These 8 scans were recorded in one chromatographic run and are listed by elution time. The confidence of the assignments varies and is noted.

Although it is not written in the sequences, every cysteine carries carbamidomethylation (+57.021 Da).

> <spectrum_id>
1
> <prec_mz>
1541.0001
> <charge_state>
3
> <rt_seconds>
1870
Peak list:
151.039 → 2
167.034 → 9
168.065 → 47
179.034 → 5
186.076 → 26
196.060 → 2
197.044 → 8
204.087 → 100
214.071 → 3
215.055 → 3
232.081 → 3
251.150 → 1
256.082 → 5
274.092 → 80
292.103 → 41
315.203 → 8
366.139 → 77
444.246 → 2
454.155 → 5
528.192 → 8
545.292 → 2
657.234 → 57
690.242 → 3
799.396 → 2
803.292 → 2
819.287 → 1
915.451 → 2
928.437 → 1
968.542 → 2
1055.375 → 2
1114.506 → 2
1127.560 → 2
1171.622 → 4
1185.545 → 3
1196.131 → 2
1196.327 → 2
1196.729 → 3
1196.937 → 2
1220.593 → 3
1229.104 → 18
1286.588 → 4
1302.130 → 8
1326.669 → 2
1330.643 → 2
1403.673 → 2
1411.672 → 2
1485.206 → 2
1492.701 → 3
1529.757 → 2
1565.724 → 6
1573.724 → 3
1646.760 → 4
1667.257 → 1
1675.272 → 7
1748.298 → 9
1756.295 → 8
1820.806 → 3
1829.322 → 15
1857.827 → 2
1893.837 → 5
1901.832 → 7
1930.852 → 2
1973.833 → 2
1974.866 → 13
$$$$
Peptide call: ADGTVNQIEGEATPVNLTEPAK, glycosylated (about 2367 Da of glycan, composition uncertain)
Assignment confidence: strong, 90%
Alternative assignments: none found
Ions assigned: 168.065 is HexNAc-2H2O, 186.076 is HexNAc-H2O, 204.087 is HexNAc, 274.092 is NeuAc-H2O, 292.103 is NeuAc, 315.203 is y3+, 366.139 is HexHexNAc, 444.246 is y4+, 528.192 is Hex2HexNAc, 545.292 is y5+, 657.234 is HexHexNAcNeuAc, 799.396 is b8+, 928.437 is b9+, 968.542 is y9+, 1114.506 is b11+, 1127.560 is Y0++, 1185.545 is b12+, 1229.104 is Y1++, 1286.588 is b13+, 1330.643 is Y2++, 1411.672 is Y3++, 1492.701 is Y4++, 1573.724 is Y5++

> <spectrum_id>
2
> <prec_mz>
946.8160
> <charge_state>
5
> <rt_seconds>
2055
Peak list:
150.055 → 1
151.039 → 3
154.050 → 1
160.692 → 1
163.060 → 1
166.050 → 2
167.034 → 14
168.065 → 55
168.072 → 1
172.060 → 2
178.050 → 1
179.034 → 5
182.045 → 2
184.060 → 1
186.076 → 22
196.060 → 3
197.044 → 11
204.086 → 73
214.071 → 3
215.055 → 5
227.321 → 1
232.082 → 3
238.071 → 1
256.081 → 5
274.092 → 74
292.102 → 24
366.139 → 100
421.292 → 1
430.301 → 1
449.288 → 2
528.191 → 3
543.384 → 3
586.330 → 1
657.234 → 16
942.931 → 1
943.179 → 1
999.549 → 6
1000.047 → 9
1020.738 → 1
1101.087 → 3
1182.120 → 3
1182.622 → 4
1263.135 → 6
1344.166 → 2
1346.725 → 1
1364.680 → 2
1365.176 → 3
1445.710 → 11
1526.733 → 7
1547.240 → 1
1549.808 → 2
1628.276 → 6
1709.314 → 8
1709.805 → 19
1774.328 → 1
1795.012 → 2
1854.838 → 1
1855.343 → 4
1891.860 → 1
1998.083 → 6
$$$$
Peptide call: VVLHPN(HexNAc6Hex7NeuAc2)YSQVDIGLIK
Assignment confidence: strong, 90%
Alternative assignments: none found
Bonds covered: 3 of 15
Ions assigned: 168.065 is HexNAc-2H2O, 186.076 is HexNAc-H2O, 204.086 is HexNAc, 274.092 is NeuAc-H2O, 292.102 is NeuAc, 366.139 is HexHexNAc, 421.292 is a4+, 430.301 is y4+, 449.288 is b4+, 528.191 is Hex2HexNAc, 543.384 is y5+, 657.234 is HexHexNAcNeuAc, 999.549 is Y1++, 1000.047 is Y1++ 13C, 1101.087 is Y2++, 1182.120 is Y3++, 1182.622 is Y3++ 13C, 1263.135 is Y4++, 1344.166 is Y5++, 1346.725 is y12+, 1795.012 is Y0+, 1998.083 is Y1+

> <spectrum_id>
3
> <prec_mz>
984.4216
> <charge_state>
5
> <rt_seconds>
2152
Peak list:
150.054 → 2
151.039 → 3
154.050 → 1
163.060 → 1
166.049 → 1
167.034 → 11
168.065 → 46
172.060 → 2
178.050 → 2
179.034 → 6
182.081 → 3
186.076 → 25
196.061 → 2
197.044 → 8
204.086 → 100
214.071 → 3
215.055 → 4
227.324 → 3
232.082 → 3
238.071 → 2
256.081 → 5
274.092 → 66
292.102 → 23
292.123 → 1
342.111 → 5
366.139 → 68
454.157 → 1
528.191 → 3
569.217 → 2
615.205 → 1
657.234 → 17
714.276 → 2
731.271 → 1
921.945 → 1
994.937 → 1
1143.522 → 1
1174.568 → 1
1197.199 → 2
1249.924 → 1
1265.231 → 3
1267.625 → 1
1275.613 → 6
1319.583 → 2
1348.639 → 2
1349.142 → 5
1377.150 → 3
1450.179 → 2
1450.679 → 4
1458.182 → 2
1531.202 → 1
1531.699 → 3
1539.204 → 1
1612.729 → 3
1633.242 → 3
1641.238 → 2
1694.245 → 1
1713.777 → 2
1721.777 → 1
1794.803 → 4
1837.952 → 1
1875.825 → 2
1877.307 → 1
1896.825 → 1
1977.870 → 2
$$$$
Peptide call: LAGKPTHVNVSVVMAEVDGTCY with an N-glycan of about 2571 Da, composition not settled
Assignment confidence: strong, 90%
Alternative assignments: none found
Ions assigned: 168.065 is HexNAc-2H2O, 182.081 is y1+, 186.076 is HexNAc-H2O, 204.086 is HexNAc, 274.092 is NeuAc-H2O, 292.102 is NeuAc, 342.111 is y2+, 366.139 is HexHexNAc, 528.191 is Hex2HexNAc, 615.205 is y5+, 657.234 is HexHexNAcNeuAc, 714.276 is y6+, 1275.613 is Y1++, 1348.639 is Y1+Fuc++, 1349.142 is Y1+Fuc++ 13C, 1377.150 is Y2++, 1450.179 is Y2+Fuc++, 1450.679 is Y2+Fuc++ 13C, 1458.182 is Y3++, 1539.204 is Y4++, 1977.870 is y18+

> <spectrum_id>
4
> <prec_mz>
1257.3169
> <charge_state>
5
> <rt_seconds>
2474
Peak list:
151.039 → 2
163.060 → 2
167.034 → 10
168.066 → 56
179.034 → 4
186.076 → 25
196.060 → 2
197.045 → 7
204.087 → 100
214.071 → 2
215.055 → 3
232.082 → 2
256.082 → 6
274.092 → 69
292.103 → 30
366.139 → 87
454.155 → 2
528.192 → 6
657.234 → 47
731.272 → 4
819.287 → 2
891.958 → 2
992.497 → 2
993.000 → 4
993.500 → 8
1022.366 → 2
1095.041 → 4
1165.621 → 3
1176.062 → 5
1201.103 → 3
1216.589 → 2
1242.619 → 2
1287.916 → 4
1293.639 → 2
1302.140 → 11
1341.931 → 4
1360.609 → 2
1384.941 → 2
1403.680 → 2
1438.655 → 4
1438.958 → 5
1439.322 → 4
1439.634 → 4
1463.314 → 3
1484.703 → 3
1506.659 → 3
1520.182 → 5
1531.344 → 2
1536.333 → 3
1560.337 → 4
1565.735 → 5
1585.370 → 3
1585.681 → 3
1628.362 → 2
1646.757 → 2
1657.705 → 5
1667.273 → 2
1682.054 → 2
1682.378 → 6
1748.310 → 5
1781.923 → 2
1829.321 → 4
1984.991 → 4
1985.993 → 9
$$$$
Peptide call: no confident match

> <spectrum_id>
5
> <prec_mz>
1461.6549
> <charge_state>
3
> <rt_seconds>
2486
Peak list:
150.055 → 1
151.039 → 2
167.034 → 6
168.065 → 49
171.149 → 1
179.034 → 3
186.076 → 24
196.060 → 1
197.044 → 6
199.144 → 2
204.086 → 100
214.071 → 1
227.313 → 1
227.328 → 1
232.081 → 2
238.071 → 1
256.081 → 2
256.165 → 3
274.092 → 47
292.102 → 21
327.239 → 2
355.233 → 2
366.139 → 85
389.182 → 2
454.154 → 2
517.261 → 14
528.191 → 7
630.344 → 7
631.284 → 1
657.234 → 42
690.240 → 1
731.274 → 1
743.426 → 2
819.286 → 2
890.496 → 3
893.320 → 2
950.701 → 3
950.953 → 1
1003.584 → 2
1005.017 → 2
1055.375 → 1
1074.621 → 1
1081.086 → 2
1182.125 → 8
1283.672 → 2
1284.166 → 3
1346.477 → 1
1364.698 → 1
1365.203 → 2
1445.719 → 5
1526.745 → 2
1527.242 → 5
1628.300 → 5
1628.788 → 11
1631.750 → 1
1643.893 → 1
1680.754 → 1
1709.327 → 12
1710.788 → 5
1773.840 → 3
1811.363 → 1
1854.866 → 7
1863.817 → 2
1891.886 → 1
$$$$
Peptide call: VVGVPYQGNATALFILPSEGK, glycosylated (about 2223 Da of glycan, composition uncertain)
Assignment confidence: strong, 90%
Alternative assignments: none found
Ions assigned: 168.065 is HexNAc-2H2O, 171.149 is a2+, 186.076 is HexNAc-H2O, 199.144 is b2+, 204.086 is HexNAc, 256.165 is b3+, 327.239 is a4+, 355.233 is b4+, 366.139 is HexHexNAc, 389.182 is internal-PYQ, 517.261 is y5+, 528.191 is Hex2HexNAc, 630.344 is y6+, 631.284 is internal-PYQGNA, 743.426 is y7+, 890.496 is y8+, 1003.584 is y9+, 1074.621 is y10+, 1182.125 is Y1++, 1283.672 is Y2++, 1284.166 is Y2++ 13C, 1364.698 is Y3++, 1365.203 is Y3++ 13C, 1445.719 is Y4++, 1526.745 is Y5++, 1527.242 is Y5++ 13C

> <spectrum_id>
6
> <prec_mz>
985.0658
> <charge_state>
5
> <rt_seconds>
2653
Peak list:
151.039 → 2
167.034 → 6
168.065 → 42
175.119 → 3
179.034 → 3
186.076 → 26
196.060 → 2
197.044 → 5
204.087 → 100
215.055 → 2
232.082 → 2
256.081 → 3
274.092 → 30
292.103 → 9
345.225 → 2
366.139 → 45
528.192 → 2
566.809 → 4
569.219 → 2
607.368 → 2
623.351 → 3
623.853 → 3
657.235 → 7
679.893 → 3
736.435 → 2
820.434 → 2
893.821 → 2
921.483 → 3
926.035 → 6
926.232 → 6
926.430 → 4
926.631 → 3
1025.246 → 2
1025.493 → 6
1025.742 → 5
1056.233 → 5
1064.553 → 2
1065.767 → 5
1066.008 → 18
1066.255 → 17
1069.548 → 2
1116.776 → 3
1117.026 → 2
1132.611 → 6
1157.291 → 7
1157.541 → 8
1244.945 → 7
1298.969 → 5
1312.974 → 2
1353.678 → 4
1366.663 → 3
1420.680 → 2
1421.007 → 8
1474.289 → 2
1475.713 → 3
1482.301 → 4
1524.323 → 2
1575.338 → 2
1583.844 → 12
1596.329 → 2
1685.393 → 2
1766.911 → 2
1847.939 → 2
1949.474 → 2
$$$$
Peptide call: LSLHRPALEDLLLGSEANLTCTLTGLR carrying about 1956 Da of N-glycan of unsettled composition, taking the precursor as the M+2 isotope peak
Assignment confidence: strong, 90%
Alternative assignments: none found
Ions assigned: 168.065 is HexNAc-2H2O, 175.119 is y1+, 186.076 is HexNAc-H2O, 204.087 is HexNAc, 345.225 is y3+, 366.139 is HexHexNAc, 528.192 is Hex2HexNAc, 566.809 is b10++, 607.368 is b5+, 623.351 is b11++, 623.853 is b11++ 13C, 679.893 is b12++, 736.435 is b13++, 820.434 is y7+, 921.483 is y8+, 1056.233 is Y1+++, 1132.611 is b10+, 1475.713 is y14-NH3+, 1482.301 is Y0++, 1583.844 is Y1++, 1685.393 is Y2++

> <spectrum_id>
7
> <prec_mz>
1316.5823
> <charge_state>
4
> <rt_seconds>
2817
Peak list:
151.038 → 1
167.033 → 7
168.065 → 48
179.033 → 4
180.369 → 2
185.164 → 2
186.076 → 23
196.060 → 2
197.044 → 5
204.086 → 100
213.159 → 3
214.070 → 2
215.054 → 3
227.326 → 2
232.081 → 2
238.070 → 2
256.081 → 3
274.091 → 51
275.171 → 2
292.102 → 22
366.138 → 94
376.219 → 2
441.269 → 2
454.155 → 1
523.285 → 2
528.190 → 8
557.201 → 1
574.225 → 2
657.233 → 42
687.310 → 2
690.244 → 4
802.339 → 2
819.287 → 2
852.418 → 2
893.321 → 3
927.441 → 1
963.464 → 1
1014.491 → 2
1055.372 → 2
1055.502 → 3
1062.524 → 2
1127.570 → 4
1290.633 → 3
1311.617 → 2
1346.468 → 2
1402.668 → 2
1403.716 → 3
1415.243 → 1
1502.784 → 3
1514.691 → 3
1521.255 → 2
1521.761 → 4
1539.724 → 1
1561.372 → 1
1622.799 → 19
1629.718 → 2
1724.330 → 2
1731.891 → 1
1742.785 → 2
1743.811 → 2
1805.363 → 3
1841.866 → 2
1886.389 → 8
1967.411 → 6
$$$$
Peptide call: IVLDPSGSMNIYLVLDGSDSIGASNFTGAK, glycosylated (about 2222 Da of glycan, composition uncertain)
Assignment confidence: strong, 90%
Alternative assignments: none found
Ions assigned: 168.065 is HexNAc-2H2O, 185.164 is a2+, 186.076 is HexNAc-H2O, 204.086 is HexNAc, 213.159 is b2+, 274.091 is NeuAc-H2O, 275.171 is y3+, 292.102 is NeuAc, 366.138 is HexHexNAc, 376.219 is y4+, 441.269 is b4+, 523.285 is y5+, 528.190 is Hex2HexNAc, 574.225 is internal-PSGSMN, 657.233 is HexHexNAcNeuAc, 852.418 is y9+, 1014.491 is b10+, 1062.524 is y21-H2O++, 1127.570 is b11+, 1290.633 is b12+, 1311.617 is y14+, 1403.716 is b13+, 1502.784 is b14+, 1521.255 is Y0++, 1521.761 is Y0++ 13C, 1539.724 is y16+, 1622.799 is Y1++, 1724.330 is Y2++, 1805.363 is Y3++, 1886.389 is Y4++, 1967.411 is Y5++

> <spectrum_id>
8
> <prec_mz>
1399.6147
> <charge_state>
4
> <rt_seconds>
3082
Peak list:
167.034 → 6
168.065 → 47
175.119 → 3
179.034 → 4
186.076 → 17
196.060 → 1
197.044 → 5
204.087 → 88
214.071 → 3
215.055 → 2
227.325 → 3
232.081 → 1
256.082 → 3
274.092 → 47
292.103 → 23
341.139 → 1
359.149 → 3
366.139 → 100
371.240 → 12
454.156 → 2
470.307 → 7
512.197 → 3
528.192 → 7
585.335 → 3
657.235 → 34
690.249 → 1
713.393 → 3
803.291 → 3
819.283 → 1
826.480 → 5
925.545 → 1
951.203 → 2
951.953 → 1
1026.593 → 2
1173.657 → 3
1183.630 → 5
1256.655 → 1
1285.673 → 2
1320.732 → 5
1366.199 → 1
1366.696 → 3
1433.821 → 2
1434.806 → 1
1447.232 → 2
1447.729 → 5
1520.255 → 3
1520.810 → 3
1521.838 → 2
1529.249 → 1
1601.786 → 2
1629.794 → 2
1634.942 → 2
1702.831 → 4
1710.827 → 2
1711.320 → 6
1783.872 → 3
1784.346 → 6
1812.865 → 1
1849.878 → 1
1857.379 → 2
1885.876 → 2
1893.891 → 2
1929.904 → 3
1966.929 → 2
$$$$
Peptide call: VSNQTLSLFFTVLQDVPVR with an N-glycan of about 3430 Da, composition not settled, taking the precursor as the M+2 isotope peak
Assignment confidence: strong, 90%
Alternative assignments: none found
Ions assigned: 168.065 is HexNAc-2H2O, 175.119 is y1+, 186.076 is HexNAc-H2O, 204.087 is HexNAc, 274.092 is NeuAc-H2O, 292.103 is NeuAc, 366.139 is HexHexNAc, 371.240 is y3+, 470.307 is y4+, 512.197 is HexHexNAcFuc, 528.192 is Hex2HexNAc, 585.335 is y5+, 657.235 is HexHexNAcNeuAc, 713.393 is y6+, 826.480 is y7+, 925.545 is y8+, 1026.593 is y9+, 1173.657 is y10+, 1183.630 is Y1++, 1256.655 is Y1+Fuc++, 1320.732 is y11+, 1366.199 is Y3++, 1366.696 is Y3++ 13C, 1433.821 is y12+, 1447.232 is Y4++, 1447.729 is Y4++ 13C

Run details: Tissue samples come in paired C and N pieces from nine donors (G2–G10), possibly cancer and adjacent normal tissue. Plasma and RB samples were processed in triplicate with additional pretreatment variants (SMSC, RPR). Protein digestion was performed with trypsin. Fragmented by HCD.